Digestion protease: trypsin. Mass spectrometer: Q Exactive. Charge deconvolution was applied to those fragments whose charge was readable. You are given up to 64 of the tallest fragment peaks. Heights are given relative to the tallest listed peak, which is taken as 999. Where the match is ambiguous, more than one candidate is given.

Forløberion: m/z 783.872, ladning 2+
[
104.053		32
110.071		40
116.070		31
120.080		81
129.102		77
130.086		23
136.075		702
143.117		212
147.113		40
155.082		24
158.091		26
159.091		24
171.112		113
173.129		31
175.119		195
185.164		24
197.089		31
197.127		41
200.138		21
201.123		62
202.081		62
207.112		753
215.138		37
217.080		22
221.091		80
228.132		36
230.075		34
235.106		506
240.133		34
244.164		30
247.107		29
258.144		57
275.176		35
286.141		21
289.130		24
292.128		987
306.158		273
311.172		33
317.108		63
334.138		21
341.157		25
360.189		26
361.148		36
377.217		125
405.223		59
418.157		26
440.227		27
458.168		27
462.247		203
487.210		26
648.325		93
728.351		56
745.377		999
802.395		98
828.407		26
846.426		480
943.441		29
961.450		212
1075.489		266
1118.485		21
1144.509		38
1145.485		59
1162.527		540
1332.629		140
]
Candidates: {"AYGLSNDTPWGVMR": "99%"}
Mods: none | Calculated monoisotopic mass: 1565.7297 Da | Matched intensity: 82% | Cleavages seen: 11 of 13 | Neutral mass: 1565.729 Da | Residues whose order the peaks leave open: A1-Y2, L4-S5
Matched peaks: 745.377: y6+, 292.128: b3+, 207.112: a2+, 136.075: imm. Y, 235.106: b2+, 846.426: y7+, 306.158: y2+, 1075.489: y9+, 143.117: int(GL-CO), 961.450: y8+, 462.247: y4+, 175.119: y1+, 1332.629: y12+, 171.112: int(GL), 648.325: y5+, 221.091: int(YG), 317.108: int(SND), 202.081: int(SN), 201.123: int(LS), 405.223: y3+, 1145.485: b11-NH3+, 258.144: int(GLS), 728.351: y6-NH3+, 1144.509: b11-H2O+, 240.133: int(GLS-H2O), 230.075: int(ND), 104.053: imm. M, 173.129: int(LS-CO), 943.441: y8-H2O+, 440.227: int(PWGV), 418.157: int(SNDT), 158.091: y1-NH3+, 828.407: y7-H2O+, 341.157: int(PWG), 289.130: y2-NH3+, 159.091: imm. W, 217.080: int(DT)